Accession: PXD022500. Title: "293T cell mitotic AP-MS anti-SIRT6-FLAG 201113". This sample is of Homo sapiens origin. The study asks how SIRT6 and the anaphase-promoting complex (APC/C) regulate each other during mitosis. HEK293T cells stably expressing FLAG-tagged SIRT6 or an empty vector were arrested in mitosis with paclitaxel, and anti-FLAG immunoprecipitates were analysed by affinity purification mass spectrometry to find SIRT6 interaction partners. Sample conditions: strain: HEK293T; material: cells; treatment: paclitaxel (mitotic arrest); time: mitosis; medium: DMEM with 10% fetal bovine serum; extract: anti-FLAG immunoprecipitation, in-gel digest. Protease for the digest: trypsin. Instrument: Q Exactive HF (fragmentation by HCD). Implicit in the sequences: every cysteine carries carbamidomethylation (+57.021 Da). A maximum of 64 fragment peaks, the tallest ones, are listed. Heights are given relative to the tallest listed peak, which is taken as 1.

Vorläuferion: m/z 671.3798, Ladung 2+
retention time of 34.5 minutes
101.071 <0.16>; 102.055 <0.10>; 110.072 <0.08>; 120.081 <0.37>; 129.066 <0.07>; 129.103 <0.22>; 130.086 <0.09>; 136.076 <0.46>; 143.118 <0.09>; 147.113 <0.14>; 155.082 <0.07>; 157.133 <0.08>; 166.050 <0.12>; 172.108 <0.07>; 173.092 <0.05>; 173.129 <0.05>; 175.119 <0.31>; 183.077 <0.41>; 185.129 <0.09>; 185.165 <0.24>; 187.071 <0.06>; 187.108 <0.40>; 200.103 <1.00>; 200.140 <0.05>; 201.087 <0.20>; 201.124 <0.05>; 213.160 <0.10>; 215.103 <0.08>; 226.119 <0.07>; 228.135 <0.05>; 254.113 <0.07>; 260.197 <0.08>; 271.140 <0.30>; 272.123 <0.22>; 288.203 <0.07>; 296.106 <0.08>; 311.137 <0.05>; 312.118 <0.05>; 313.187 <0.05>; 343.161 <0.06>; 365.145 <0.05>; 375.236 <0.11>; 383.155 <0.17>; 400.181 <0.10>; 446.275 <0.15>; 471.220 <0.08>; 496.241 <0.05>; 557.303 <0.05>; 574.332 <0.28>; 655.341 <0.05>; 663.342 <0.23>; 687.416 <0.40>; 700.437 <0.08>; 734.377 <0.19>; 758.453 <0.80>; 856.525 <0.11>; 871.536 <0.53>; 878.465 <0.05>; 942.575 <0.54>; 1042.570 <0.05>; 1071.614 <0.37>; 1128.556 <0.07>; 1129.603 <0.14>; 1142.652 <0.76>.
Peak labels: 175.12 -> y1, 288.20 -> y2, 375.24 -> y3, 446.28 -> y4, 574.33 -> y5, 687.42 -> y6, 758.45 -> y7, 871.54 -> y8, 942.58 -> y9, 1071.61 -> y10, 1142.65 -> y11, 200.10 -> b2, 271.14 -> b3, 400.18 -> b4, 471.22 -> b5, 655.34 -> b7, 557.30 -> y5-NH3, 183.08 -> b2-NH3, 254.11 -> b3-NH3, 383.16 -> b4-NH3, 878.47 -> b9-H2O, 172.11 -> a2, 157.13 -> internal AL-CO, 173.09 -> internal AE-CO, 173.13 -> internal SL-CO, 185.13 -> internal AL, 201.09 -> internal AE, 201.12 -> internal SL, 272.12 -> internal AEA, 313.19 -> internal ALQ, 101.07 -> immonium Q, 102.06 -> immonium E
Proposed peptides:
1. AQAEALALQASLR - confident
Chemical formula: C57H100N18O19
Explained intensity: 66%
Bonds covered: 11 of 12